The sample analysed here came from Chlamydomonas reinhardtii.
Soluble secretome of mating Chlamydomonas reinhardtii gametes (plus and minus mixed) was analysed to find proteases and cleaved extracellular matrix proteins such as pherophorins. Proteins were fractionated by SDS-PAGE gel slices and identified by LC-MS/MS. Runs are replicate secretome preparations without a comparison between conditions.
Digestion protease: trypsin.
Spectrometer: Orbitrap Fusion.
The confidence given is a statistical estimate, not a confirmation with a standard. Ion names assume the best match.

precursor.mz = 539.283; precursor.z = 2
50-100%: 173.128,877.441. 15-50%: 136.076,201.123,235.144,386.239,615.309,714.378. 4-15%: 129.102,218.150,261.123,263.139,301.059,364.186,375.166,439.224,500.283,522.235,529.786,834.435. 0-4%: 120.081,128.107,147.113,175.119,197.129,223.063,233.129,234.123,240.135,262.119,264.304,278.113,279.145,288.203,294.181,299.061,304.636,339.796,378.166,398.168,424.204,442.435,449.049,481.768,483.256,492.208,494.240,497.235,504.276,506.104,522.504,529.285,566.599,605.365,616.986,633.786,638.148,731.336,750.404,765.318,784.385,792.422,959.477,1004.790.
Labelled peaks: {"y1 +K": 147.113, "y2 +A": 218.150, "y4 +PA": 386.239, "y5 +N": 500.283, "y6 +D": 615.309, "y7 +V": 714.378, "y8 +Y": 877.441, "y8++": 439.224, "b2 +SI": 201.123, "b3 +Y": 364.186, "y1-H2O": 129.102, "y5-NH3": 483.256, "a2": 173.128, "int(YV-CO)": 235.144, "int(PAA)": 240.135, "int(YV)": 263.139, "int(YVD)": 378.166, "int(DNPA)": 398.168, "int(YVDN)": 492.208, "imm(Y)": 136.076}
First choice: SIYVDNPAAK
Posterior probability: 0.99
Could also be: n/a
Share of listed intensity explained: 74%
Backbone bonds with an ion: 7 of 9
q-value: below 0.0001
Protein: CCT-beta (CHLRE_09g416750v5, A0A2K3DG23)